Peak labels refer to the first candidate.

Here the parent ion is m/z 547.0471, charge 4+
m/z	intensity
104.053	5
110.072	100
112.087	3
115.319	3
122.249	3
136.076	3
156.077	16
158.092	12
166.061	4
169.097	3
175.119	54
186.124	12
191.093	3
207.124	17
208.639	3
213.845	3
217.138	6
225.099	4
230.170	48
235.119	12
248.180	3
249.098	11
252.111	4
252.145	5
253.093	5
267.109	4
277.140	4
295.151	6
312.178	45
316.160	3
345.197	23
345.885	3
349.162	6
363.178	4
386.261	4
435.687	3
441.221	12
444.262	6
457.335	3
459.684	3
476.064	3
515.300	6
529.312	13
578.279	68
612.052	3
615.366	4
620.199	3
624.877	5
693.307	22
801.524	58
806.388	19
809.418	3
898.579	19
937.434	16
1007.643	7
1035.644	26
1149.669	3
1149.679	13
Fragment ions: y1 +R = 175.119, y2 +H = 312.178, y3 +E = 441.221, y4 +H = 578.279, y5 +D = 693.307, y6 +I = 806.388, y7 +M = 937.434, b1 +[TMT6plex]-D = 345.197, b2 +V = 444.262, b3 +K[TMT6plex] = 801.524, b4 +P = 898.579, b5 +H = 1035.644, b5 3+ = 345.885, b6 +N = 1149.679, b7 2+ +V = 624.877, y1-NH3 = 158.092, y2-NH3 = 295.151, a5 = 1007.643, internal PH-CO = 207.124, internal DH-CO = 225.099, internal PH = 235.119, internal HE-H2O = 249.098, internal HN = 252.111, internal DH = 253.093, internal HE = 267.109, internal PHN = 349.162, internal VK[TMT6plex] = 457.335, imm(M) = 104.053, imm(H) = 110.072, imm(R-NH3) = 112.087, whole tag = 230.170
Rank 1: [TMT6plex]-DVK[TMT6plex]PHNVMIDHEHR - 99%
Mods: a TMT 6/10/11-plex tag on the N-terminus and a TMT 6/10/11-plex tag on K3
Error: -1.6 ppm
Bonds covered: 13 of 13
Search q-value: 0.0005
Measured neutral mass: 2184.159 Da
Residues the ladder does not order: none

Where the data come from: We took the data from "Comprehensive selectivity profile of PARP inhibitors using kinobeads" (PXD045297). The sample was obtained from Homo sapiens. Recorded for this sample: material: lysate mix of HEK293, K-562, HepG2 cells and placenta; method: kinobeads pull-down, TMT labelled. For digestion, trypsin was used.